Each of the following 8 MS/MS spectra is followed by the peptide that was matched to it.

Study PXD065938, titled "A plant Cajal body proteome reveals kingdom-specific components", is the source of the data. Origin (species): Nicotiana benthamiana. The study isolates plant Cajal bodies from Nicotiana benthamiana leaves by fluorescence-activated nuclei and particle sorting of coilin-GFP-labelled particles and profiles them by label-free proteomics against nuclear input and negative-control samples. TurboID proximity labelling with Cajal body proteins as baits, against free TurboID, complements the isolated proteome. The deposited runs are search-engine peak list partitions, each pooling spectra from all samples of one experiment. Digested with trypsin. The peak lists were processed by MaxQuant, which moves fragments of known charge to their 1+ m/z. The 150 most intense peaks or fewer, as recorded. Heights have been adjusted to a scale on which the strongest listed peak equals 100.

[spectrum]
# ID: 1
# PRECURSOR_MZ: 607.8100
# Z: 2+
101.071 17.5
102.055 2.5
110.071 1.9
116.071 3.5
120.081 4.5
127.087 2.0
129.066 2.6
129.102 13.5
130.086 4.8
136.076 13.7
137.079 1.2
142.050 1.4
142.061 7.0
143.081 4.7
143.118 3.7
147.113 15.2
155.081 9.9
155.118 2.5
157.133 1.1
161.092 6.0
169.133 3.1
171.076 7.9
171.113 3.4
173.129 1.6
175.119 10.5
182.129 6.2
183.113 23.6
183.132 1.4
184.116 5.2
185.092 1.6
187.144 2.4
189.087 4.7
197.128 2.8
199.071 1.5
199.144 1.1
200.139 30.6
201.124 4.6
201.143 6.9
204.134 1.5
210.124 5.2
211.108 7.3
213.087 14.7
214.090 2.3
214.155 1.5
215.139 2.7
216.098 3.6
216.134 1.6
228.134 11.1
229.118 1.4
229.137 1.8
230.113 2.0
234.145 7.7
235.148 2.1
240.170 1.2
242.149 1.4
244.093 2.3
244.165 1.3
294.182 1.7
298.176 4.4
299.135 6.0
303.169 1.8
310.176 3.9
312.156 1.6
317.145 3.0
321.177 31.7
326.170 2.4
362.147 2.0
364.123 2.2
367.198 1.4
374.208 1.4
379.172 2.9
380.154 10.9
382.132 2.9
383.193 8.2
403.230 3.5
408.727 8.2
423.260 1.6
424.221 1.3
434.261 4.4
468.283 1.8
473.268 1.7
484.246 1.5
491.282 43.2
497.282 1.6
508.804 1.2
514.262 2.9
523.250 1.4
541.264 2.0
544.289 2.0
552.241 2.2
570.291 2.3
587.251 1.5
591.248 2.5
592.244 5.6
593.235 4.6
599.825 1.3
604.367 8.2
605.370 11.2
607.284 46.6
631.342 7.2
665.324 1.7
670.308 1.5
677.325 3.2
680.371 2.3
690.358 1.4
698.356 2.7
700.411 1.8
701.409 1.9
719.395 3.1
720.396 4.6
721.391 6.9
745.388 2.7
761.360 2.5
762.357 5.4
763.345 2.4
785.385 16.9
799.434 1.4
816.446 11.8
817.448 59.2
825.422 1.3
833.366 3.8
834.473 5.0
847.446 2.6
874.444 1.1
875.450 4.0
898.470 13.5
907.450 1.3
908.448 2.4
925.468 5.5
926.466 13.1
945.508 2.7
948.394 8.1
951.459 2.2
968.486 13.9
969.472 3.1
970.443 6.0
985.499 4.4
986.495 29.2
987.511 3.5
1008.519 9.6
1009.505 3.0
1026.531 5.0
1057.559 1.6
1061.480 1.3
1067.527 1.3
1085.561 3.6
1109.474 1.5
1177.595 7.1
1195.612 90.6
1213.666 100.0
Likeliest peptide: STQLSQM[+15.9949]LYK 90%
Explained peaks:
imm. Q	101.07
y6	785.39
y1	147.11
imm. Y	136.08
y1-H2O	129.10
y7	898.47
y8-H2O	1008.52
b2-H2O	171.08
y6-CH4SO	721.39
a2	161.09
b3-H2O	299.14
y8	1026.53
y7-CH4SO	834.47
y1-NH3	130.09
b2	189.09
y2	310.18
y8-NH3	1009.51
b3	317.15
y5	698.36
y4	570.29
y3	423.26
imm. Y M+1	137.08

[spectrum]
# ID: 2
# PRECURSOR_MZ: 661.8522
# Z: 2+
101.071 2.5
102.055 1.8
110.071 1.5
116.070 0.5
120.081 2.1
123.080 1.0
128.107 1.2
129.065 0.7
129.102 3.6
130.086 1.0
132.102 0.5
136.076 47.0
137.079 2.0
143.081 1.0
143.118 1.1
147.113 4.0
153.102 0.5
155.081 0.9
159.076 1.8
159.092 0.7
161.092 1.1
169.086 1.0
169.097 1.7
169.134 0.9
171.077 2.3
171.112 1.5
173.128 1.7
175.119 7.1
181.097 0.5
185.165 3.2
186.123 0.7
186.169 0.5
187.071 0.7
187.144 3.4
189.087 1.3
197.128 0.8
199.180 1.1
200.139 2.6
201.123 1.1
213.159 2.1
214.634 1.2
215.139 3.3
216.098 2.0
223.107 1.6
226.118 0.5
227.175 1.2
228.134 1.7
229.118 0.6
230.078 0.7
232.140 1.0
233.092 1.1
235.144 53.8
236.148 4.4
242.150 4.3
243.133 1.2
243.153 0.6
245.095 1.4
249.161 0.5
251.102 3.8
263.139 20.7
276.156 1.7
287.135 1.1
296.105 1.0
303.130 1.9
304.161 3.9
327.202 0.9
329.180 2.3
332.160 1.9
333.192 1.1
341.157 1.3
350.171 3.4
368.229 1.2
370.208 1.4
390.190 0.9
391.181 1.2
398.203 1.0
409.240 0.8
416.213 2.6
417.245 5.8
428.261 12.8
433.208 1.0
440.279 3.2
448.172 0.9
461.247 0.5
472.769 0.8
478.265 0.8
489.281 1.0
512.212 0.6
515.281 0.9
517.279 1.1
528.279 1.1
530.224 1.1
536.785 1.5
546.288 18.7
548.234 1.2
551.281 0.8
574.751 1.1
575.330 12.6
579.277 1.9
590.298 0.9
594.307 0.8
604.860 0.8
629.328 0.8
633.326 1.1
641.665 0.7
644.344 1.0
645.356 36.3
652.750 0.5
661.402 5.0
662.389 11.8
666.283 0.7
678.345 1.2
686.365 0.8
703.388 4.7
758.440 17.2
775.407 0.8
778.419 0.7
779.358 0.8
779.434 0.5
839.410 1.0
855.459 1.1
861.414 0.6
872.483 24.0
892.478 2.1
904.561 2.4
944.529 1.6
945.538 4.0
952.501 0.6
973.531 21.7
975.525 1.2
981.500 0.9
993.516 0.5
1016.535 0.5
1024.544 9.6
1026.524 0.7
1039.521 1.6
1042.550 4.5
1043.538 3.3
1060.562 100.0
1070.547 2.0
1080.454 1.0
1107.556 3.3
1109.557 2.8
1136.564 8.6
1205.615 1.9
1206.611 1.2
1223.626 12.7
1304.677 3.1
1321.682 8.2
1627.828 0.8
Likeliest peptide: VYSTNLVEIER 99%
Explained peaks:
y9	1060.56
a2	235.14
imm. Y	136.08
y5	645.36
y7	872.48
y8	973.53
b2	263.14
y4	546.29
y6	758.44
y10	1223.63
y1	175.12
y3	417.25
y9-H2O	1042.55
a2 M+1	236.15
y2	304.16
YS internal	251.10
b3	350.17
y9-NH3	1043.54
EI-CO internal	215.14
LV-CO internal	185.17
STNL internal	416.21
NL-CO internal	200.14
ST-H2O internal	171.08
TNL internal	329.18
LV internal	213.16
TN internal	216.10
imm. Y M+1	137.08
b3-H2O	332.16
STN internal	303.13
y10-H2O	1205.62
imm. E	102.06
NL internal	228.13
YS-CO internal	223.11
ST internal	189.09
EI internal	243.13
b6	678.35
y10-H2O M+1	1206.61
b5-NH3	548.23
y7-NH3	855.46
ST-CO internal	161.09
y4-H2O	528.28
YS-H2O internal	233.09
y2-NH3	287.14
VE-CO internal	201.12
b4-H2O	433.21
NLV internal	327.20
y8-H2O²⁺	478.27
VE internal	229.12
LV-CO internal M+1	186.17

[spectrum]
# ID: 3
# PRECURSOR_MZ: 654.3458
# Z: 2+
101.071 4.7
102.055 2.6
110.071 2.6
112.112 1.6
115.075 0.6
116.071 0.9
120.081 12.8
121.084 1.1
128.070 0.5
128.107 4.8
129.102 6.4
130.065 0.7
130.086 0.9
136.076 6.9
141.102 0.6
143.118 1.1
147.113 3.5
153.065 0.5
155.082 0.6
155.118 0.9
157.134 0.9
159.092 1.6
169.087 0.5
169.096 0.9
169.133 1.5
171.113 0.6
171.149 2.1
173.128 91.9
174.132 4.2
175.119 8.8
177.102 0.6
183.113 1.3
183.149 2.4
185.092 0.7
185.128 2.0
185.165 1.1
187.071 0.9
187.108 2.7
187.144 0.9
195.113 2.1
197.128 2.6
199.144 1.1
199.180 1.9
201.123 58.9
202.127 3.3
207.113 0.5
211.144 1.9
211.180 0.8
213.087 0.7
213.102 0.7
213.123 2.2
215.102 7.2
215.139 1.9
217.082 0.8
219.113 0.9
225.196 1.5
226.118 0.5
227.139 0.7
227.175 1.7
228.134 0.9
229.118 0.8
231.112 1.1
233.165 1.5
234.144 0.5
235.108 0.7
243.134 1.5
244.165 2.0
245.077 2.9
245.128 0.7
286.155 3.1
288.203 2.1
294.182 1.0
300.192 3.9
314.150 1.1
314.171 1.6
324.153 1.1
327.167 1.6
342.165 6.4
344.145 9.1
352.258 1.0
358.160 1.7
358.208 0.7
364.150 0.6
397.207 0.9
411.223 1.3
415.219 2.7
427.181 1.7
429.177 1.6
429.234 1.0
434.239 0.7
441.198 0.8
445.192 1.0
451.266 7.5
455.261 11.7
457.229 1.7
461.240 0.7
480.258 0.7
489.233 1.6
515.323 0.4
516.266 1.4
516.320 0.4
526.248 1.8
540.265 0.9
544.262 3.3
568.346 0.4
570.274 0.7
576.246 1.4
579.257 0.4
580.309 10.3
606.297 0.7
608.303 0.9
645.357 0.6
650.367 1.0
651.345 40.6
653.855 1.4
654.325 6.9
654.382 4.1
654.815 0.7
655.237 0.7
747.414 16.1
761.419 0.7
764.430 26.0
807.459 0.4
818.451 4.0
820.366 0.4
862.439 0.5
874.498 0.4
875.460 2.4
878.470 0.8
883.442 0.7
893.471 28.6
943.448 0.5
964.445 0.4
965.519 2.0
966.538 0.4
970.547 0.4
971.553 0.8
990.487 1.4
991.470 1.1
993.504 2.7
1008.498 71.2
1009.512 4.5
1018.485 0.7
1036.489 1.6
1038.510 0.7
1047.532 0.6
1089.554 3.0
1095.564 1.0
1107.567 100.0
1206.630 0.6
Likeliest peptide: TVVDEIAEYIR 99%
Explained peaks:
y9	1107.57
a2	173.13
y8	1008.50
b2	201.12
y5	651.35
y7	893.47
y6	764.43
y4	580.31
VDE internal	344.15
y1	175.12
y3	451.27
VD internal	215.10
imm. Y	136.08
a2 M+1	174.13
b3	300.19
b2 M+1	202.13
b5	544.26
y9-H2O	1089.55
DE internal	245.08
b4	415.22
VD-CO internal	187.11
imm. E	102.06
y7-H2O	875.46
VV-CO internal	171.15
y2	288.20
IA internal	185.13
EI-CO internal	215.14
b5-H2O	526.25
VDEI internal	457.23
DEI internal	358.16
VVD internal	314.17
EI internal	243.13
a5	516.27
y8-H2O	990.49
b2-H2O	183.11
y8-NH3	991.47
VV internal	199.14
b4-H2O	397.21
IA-CO internal	157.13
DE-CO internal	217.08
y3-NH3	434.24
AEY internal	364.15
y10	1206.63

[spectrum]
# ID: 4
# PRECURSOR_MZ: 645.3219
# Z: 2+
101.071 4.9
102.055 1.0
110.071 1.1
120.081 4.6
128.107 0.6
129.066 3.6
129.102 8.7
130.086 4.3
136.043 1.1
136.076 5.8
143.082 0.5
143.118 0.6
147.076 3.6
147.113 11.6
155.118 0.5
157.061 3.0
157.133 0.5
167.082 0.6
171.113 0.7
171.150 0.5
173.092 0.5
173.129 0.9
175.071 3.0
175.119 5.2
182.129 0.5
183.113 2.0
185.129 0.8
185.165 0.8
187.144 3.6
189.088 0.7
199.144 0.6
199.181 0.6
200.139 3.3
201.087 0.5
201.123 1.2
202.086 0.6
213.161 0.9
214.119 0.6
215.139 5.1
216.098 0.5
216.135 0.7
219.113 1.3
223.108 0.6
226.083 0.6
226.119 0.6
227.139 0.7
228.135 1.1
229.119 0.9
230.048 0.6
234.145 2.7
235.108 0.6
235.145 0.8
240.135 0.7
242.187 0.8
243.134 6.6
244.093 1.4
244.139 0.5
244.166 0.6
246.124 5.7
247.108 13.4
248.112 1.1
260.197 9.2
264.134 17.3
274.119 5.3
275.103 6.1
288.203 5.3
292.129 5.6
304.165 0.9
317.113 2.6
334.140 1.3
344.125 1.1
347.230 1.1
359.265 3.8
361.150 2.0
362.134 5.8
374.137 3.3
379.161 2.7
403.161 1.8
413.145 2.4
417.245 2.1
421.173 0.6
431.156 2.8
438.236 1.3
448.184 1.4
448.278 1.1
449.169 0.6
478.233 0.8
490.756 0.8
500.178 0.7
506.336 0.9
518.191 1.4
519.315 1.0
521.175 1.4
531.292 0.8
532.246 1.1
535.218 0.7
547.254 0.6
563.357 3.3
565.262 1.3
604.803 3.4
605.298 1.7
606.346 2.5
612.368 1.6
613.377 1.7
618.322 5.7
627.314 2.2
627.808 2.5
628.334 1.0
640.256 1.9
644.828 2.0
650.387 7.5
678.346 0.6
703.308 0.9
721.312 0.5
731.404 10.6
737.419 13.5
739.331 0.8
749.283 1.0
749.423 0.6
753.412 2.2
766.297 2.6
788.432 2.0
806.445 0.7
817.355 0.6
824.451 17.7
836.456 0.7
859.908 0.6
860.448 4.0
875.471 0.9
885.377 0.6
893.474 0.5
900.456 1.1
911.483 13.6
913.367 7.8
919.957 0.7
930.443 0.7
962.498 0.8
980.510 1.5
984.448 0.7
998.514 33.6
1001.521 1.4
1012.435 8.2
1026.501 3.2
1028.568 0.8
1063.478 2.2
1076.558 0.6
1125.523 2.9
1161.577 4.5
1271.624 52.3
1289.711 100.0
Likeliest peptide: QYSSSSSGFVIK 99%
Explained peaks:
y10	998.51
y8	824.45
a2	264.13
y9	911.48
y7	737.42
y1	147.11
y2	260.20
y1-H2O	129.10
b10-H2O	1012.44
b9-H2O	913.37
y6	650.39
b2-NH3	275.10
imm. Y	136.08
b3-NH3	362.13
b2	292.13
b2-H2O	274.12
a1	101.07
imm. F	120.08
y11	1161.58
y1-NH3	130.09
y3	359.27
SS-CO internal	147.08
y5	563.36
SS-H2O internal	157.06
SS internal	175.07
b11-H2O	1125.52
b3	379.16
b8-H2O	766.30
b3-H2O	361.15
b6	640.26
y10-H2O	980.51
b4-H2O	448.18
y4	506.34
VI internal	213.16
GFV internal	304.17
VI-CO internal	185.17
y2-H2O	242.19
y10-H2O²⁺	490.76
y8-H2O	806.45
b5-H2O	535.22
b4-NH3	449.17
y9-H2O	893.47

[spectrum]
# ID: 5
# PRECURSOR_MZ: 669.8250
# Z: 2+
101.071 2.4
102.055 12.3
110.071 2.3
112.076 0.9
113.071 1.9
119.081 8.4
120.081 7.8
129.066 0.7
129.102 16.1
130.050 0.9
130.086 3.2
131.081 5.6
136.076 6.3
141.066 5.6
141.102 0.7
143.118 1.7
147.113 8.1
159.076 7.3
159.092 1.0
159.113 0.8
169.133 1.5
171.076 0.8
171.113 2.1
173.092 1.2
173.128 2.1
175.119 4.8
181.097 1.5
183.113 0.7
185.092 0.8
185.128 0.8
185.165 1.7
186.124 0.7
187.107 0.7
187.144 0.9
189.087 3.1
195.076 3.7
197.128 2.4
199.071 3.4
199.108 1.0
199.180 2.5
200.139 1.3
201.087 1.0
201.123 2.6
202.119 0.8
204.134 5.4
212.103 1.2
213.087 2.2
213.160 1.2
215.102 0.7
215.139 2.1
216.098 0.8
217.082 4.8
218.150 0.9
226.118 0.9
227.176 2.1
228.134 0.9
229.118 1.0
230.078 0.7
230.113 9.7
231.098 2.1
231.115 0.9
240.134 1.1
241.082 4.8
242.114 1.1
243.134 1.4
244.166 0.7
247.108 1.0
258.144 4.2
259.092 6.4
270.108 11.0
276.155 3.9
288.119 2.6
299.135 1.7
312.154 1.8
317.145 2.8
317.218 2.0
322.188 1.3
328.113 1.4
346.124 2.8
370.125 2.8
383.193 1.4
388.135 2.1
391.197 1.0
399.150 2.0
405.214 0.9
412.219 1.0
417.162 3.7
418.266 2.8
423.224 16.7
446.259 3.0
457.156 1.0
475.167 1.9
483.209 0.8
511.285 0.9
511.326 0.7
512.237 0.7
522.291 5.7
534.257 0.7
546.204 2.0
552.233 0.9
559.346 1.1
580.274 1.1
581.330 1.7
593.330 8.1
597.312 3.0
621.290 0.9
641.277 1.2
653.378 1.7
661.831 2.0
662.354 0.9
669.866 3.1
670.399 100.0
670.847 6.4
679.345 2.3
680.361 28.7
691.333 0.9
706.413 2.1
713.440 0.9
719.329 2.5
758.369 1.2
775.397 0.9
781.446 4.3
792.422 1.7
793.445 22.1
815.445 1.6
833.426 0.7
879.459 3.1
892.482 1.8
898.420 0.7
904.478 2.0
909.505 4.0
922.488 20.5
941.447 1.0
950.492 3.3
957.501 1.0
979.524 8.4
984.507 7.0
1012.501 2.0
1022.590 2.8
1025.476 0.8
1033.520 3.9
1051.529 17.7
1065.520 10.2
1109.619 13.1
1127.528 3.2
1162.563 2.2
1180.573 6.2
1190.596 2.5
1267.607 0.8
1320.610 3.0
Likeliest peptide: ASEEELSAVFEK 99%
Explained peaks:
y6	680.36
y7	793.45
y8	922.49
y9	1051.53
y3	423.22
y1-H2O	129.10
imm. E	102.06
b3-H2O	270.11
y1	147.11
y5	593.33
imm. F	120.08
b2	159.08
EE internal	259.09
y10	1180.57
y4	522.29
a2	131.08
b2-H2O	141.07
EE-H2O internal	241.08
SE internal	217.08
y2-H2O	258.14
y2	276.16
y9-H2O	1033.52
b4	417.16
SE-H2O internal	199.07
y1-NH3	130.09
SE-CO internal	189.09
SEE internal	346.12
EEE-H2O internal	370.13
LS internal	201.12
b3	288.12
y10-H2O	1162.56
EE-CO internal	231.10
AV internal	171.11
LS-CO internal	173.13
EEE internal	388.14
EL-CO internal	215.14
y8-H2O	904.48
b5	546.20
b4-H2O	399.15
SEEE internal	475.17
AV-CO internal	143.12
SEE-H2O internal	328.11
EL internal	243.13
b6-H2O	641.28
y3-H2O	405.21
y6-H2O	662.35
y11	1267.61
LS-H2O internal	183.11
b9-H2O	898.42

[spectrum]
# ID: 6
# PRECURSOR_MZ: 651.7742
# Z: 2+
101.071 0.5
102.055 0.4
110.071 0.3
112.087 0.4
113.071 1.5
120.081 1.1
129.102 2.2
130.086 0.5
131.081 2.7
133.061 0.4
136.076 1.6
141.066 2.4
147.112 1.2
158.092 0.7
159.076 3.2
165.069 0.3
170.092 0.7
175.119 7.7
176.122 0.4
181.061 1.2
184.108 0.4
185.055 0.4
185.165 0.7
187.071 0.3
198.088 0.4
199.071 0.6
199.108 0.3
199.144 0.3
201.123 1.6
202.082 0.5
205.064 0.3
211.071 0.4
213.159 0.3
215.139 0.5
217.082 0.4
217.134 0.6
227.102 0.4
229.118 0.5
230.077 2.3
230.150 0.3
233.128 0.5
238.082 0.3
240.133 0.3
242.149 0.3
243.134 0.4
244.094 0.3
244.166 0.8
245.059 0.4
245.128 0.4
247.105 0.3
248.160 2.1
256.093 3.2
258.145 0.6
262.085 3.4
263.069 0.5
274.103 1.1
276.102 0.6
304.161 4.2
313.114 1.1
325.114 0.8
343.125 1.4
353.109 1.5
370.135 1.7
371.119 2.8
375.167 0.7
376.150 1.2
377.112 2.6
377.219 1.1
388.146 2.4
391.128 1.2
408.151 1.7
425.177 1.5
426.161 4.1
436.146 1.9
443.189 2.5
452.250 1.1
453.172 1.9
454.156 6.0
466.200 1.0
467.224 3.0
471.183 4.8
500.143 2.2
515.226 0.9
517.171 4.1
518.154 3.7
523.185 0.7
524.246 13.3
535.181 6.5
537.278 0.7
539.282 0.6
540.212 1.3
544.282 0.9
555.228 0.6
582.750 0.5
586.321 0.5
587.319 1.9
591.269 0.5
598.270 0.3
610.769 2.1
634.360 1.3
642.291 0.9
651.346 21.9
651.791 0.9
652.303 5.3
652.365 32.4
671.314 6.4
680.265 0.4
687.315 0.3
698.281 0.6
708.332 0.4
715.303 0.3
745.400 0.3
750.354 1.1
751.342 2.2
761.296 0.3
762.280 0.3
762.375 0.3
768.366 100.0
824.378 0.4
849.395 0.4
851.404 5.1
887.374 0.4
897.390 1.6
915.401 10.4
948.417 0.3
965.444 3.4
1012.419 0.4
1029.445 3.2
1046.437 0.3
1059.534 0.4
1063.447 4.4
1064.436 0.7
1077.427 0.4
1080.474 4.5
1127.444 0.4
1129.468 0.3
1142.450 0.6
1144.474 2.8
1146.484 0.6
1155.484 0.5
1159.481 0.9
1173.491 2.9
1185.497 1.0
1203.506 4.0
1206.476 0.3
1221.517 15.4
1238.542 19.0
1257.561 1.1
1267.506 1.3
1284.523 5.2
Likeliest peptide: GTDNM[+15.9949]PFGYER 99%
Explained peaks:
y6	768.37
y4	524.25
y7	915.40
y1	175.12
b5	535.18
y5	671.31
y7-CH4SO	851.40
b5-CH4SO	471.18
y9-CH4SO	1080.47
y2	304.16
b5-H2O	517.17
b5-NH3	518.15
NM[+15.9949] internal	262.09
y8-CH4SO	965.44
b3-H2O	256.09
b2	159.08
y8	1029.45
y3	467.22
y9	1144.47
b4-NH3	371.12
a2	131.08
DNM[+15.9949] internal	377.11
b4	388.15
b2-H2O	141.07
DN internal	230.08
y6-NH3	751.34
b4-H2O	370.14
y7-H2O	897.39
imm. Y	136.08
b3	274.10
y6-H2O	750.35
imm. F	120.08
y8²⁺	515.23
b10-CH4SO	1064.44
y1-NH3	158.09
PF-CO internal	217.13
TD-H2O internal	199.07
DN-CO internal	202.08
y8-NH3	1012.42
PF internal	245.13
TD internal	217.08
imm. E	102.06
y1 M+1	176.12
y9-NH3	1127.44
imm. R-NH3	112.09
b7-NH3	762.28
b7-CH4SO	715.30
b7-H2O	761.30

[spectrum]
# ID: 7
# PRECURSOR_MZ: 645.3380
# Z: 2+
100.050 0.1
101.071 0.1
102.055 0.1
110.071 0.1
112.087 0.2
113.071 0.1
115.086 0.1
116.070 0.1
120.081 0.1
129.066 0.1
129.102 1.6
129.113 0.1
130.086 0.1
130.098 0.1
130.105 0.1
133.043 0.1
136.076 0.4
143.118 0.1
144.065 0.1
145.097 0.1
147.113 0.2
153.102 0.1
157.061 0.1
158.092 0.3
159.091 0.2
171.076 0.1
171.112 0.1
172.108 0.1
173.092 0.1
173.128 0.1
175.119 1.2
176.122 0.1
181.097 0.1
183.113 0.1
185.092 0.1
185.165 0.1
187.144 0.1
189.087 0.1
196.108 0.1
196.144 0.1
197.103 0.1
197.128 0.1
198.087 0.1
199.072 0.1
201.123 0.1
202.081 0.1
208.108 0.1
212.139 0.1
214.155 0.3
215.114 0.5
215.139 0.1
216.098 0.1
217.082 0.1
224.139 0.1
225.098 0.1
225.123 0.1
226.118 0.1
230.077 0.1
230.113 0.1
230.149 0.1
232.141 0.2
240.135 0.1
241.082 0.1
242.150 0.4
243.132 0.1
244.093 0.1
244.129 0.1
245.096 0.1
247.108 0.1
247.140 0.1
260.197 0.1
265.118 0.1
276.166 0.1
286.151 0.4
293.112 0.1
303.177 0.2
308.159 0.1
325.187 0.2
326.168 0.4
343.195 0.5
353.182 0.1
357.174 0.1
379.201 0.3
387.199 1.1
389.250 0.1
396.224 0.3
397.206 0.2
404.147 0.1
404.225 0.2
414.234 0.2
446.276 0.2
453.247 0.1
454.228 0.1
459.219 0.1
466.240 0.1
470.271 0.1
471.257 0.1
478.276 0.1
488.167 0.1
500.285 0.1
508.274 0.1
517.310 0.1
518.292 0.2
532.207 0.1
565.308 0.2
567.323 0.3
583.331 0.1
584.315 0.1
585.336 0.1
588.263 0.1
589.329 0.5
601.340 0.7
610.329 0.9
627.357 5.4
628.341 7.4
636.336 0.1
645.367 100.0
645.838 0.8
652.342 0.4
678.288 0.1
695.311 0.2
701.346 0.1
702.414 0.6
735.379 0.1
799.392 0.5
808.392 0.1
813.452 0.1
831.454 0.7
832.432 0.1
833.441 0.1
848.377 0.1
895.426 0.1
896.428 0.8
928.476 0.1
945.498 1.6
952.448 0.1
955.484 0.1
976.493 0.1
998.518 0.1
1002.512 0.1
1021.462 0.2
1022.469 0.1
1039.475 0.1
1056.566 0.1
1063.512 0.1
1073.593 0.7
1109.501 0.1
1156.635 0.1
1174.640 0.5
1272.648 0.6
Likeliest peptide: DTKNEIAELTR 99%
Explained peaks:
y8	945.50
y1	175.12
y9	1073.59
y7	831.45
y6	702.41
y5	589.33
y10	1174.64
y6-NH3²⁺	343.20
y1-NH3	158.09
imm. R-NH3	112.09
y4	518.29
precursor-H2O²⁺	636.34
y3	389.25
b5	588.26
a2	189.09
y8-NH3	928.48
y4-H2O	500.29
y9-NH3	1056.57
b4	459.22
imm. R	129.11
y2	276.17
NEI internal	357.17
imm. E	102.06
y10-H2O	1156.64
b6	701.35
b2	217.08
b2-H2O	199.07
y1 M+1	176.12
y7-H2O	813.45

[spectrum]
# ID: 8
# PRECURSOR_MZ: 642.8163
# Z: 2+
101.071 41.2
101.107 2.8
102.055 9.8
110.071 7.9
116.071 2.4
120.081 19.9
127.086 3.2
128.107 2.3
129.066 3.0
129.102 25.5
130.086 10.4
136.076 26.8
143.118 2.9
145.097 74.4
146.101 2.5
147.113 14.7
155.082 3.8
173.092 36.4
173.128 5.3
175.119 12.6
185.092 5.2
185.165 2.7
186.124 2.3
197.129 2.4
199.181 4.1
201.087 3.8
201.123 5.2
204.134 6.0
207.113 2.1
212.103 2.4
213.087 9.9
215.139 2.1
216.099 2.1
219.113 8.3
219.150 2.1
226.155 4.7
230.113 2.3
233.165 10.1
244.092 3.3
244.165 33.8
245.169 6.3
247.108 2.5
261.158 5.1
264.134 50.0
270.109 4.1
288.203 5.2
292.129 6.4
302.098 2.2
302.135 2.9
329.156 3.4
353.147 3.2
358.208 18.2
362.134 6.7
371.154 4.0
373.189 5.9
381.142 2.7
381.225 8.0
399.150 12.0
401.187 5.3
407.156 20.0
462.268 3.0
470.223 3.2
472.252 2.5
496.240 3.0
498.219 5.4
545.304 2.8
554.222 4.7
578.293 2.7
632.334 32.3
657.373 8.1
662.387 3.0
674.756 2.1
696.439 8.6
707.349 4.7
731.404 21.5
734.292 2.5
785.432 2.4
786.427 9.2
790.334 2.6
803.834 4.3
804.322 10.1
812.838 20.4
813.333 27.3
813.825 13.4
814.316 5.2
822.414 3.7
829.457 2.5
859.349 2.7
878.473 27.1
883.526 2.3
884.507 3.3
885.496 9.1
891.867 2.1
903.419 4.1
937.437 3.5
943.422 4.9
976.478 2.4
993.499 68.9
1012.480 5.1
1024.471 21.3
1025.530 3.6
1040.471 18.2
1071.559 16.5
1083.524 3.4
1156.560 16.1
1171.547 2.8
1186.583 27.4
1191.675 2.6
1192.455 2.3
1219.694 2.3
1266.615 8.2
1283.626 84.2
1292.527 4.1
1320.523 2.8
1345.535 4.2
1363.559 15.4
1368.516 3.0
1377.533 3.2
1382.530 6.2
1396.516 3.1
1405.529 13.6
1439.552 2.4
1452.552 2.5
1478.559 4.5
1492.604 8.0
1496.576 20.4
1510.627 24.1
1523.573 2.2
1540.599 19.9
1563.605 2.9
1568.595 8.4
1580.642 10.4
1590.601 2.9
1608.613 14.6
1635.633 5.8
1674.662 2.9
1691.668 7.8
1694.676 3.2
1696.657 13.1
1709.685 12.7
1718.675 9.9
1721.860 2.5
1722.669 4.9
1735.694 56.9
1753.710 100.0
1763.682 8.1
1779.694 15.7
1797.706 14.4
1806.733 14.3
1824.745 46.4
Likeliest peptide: LFSDC[+57.0215]SISSIR 90%
Explained peaks:
y9	1024.47
imm. F	120.08
y3-NH3	358.21
y1	175.12
a2	233.17
y2	288.20
b2	261.16
y7	822.41
y8	937.44
y6	662.39
y4	462.27
y10	1171.55